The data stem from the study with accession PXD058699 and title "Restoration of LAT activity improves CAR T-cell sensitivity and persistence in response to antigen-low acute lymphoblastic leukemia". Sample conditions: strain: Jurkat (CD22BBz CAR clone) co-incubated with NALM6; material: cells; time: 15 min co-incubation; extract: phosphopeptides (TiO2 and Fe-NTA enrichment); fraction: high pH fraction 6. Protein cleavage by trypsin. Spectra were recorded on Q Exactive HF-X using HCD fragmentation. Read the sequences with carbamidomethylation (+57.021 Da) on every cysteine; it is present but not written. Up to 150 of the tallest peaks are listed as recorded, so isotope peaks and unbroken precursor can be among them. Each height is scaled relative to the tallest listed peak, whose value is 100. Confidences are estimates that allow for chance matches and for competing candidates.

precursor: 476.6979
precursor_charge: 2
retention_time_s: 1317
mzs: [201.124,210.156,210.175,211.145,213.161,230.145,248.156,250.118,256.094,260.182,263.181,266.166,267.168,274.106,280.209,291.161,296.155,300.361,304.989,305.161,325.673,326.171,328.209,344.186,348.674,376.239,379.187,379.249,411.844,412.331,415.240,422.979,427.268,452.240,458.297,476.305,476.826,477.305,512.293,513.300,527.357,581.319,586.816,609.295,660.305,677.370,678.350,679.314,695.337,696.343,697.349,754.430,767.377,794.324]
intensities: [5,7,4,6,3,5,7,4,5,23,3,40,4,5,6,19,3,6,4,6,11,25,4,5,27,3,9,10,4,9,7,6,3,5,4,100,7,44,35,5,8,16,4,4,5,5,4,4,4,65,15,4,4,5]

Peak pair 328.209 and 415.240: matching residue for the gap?
The distance between the peaks is 87.031, which fits the residue mass of serine (S), 87.032.

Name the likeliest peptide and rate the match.
SADS(+79.97)PSFR(+6.02) (secure)

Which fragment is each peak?
696.34 -> y6-H3PO4, 512.29 -> y4, 348.67 -> y6-H3PO4++, 291.16 -> y5-H3PO4++, 581.32 -> y5-H3PO4, 697.35 -> y6-H3PO4 isotope, 415.24 -> y3, 274.11 -> b3, 794.32 -> y6, 513.30 -> y4 isotope, 256.09 -> b3-H2O, 767.38 -> y7-H3PO4, 328.21 -> y2

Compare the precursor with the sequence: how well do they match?
The theoretical m/z is 476.6970, which gives an error of +1.9 ppm.

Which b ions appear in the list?
b3.

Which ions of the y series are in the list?
y2, y3, y4 and y6.

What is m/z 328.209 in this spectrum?
It is y2 at m/z 328.209: the last 2 residues (FR), charge 1+.